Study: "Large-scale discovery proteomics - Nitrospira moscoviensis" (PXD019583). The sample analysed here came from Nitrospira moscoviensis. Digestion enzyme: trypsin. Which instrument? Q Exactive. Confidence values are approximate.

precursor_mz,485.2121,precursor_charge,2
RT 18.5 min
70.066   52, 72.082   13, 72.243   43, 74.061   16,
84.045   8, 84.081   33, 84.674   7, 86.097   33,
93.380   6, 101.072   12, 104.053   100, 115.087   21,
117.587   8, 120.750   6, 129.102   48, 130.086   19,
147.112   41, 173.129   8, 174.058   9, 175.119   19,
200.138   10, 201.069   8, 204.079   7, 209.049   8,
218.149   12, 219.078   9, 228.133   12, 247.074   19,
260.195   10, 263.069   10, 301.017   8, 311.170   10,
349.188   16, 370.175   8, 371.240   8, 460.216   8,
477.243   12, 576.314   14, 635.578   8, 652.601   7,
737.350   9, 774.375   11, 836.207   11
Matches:
1. MDM(ox)VQMAK 0.65
2. M(ox)DMVQMAK 0.35
The peaks do not settle the modification site.
Observed mass: 968.410 Da
Interpreted peaks for the leading candidate:
ion	m/z
immonium M	104.05
y1-H2O	129.10
y1	147.11
immonium K-NH3	84.08
b2	247.07
y1-NH3	130.09
y3	349.19
y5	576.31
immonium V	72.08
y2	218.15
y4	477.24
immonium Q	101.07
y7-CH4SO	774.38
y2-H2O	200.14
a2	219.08
y4-NH3	460.22
immonium Q-NH3	84.05